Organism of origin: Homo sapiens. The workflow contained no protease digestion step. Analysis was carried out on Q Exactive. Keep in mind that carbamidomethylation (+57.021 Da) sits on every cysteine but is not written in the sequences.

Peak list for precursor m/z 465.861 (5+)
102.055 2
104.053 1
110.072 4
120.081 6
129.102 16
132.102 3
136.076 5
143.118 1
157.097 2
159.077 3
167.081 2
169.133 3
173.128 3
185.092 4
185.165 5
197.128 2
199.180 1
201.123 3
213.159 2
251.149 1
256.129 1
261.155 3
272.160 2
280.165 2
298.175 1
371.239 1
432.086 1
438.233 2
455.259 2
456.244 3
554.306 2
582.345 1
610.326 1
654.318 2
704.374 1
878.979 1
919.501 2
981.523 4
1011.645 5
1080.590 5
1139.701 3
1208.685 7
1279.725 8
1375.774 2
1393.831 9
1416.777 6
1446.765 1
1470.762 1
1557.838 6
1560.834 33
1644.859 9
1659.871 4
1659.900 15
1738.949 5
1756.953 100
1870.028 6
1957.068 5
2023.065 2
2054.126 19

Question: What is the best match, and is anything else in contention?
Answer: SALPSLPVGSHAKVSSPQPRGPR, confident

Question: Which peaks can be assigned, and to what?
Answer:
| m/z | ion |
|---|---|
| 582.345 | y5 |
| 981.523 | y9 |
| 1080.590 | y10 |
| 1208.685 | y11 |
| 1279.725 | y12 |
| 1416.777 | y13 |
| 1560.834 | y15 |
| 1659.900 | y16 |
| 1756.953 | y17 |
| 878.979 | y17^2+ |
| 1870.028 | y18 |
| 1957.068 | y19 |
| 159.077 | b2 |
| 272.160 | b3 |
| 456.244 | b5 |
| 2054.126 | b21 |
| 1738.949 | y17-H2O |
| 438.233 | b5-H2O |
| 129.102 | int(VG-CO) |
| 157.097 | int(VG) |
| 167.081 | int(PS-H2O) |
| 169.133 | int(PV-CO) |
| 173.128 | int(SL-CO) |
| 185.092 | int(PS) |
| 197.128 | int(PV) |
| 201.123 | int(SL) |
| 280.165 | int(LPS-H2O) |
| 298.175 | int(LPS) |
| 110.072 | imm. H |